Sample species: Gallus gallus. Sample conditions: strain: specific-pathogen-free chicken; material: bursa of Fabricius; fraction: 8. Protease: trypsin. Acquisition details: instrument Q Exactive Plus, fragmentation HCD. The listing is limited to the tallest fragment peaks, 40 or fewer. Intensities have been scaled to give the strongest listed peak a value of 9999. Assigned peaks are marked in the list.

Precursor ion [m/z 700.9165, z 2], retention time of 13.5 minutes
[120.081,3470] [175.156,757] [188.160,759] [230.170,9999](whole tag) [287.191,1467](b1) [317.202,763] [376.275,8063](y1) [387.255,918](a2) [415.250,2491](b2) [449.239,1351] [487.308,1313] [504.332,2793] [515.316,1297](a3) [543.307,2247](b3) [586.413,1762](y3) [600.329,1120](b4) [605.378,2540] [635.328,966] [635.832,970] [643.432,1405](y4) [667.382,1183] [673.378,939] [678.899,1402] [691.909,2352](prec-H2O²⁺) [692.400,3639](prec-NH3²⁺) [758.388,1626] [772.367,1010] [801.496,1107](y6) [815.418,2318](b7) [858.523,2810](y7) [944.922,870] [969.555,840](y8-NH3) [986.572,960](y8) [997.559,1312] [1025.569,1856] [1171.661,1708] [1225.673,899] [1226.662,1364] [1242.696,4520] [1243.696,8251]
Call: (tmt)-GQQGTGGPLK(tmt), 0.99
Backbone bonds with an ion: 7 of 9
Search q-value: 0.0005
Protein: Fibronectin type-III domain-containing protein (LOC422151, A0A8V0Z3M5)
Protein positions: 227-236
Neutral mass: 1399.818 Da
Order not shown by the fragments: T5-G6, P8-L9